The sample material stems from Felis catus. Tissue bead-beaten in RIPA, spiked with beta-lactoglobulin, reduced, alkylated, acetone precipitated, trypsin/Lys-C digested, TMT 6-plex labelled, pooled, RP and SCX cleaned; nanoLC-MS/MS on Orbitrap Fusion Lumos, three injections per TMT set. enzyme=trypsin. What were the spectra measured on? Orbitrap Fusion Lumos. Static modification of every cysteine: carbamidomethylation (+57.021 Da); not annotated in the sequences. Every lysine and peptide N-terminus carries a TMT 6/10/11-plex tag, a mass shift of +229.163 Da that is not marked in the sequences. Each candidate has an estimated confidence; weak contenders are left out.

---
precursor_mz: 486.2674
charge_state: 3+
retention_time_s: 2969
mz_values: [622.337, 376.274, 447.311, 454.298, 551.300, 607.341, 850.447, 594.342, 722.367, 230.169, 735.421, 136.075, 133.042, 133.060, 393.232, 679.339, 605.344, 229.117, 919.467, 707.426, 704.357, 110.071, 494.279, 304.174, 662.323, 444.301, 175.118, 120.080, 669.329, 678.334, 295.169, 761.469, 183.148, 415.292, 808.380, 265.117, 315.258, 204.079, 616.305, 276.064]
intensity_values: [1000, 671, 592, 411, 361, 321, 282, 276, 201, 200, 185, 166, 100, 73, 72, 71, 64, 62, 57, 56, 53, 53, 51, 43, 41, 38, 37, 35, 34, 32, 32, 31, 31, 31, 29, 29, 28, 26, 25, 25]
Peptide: YTGALDCAK 99%
Modifications: only the fixed ones | Molecular formula: C58[13C]8H107N13[15N]2O19S | Theoretical neutral mass: 1455.7797 Da | Precursor mass error: +0.4 ppm | Intensity explained: 80% | Cleavages seen: 8 of 8 | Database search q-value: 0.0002 | Protein's organism: Felis catus | Order not shown by the fragments: none
Peaks accounted for: {"133.042": "immonium C(cam)", "136.075": "immonium Y", "229.117": "int LD", "230.169": "intact tag", "276.064": "int DC", "304.174": "y3(2+)", "376.274": "y1", "393.232": "b1", "447.311": "y2", "494.279": "b2", "551.300": "b3", "594.342": "a4", "607.341": "y3", "622.337": "b4", "704.357": "y4-H2O", "707.426": "a5", "722.367": "y4", "735.421": "b5", "850.447": "b6"}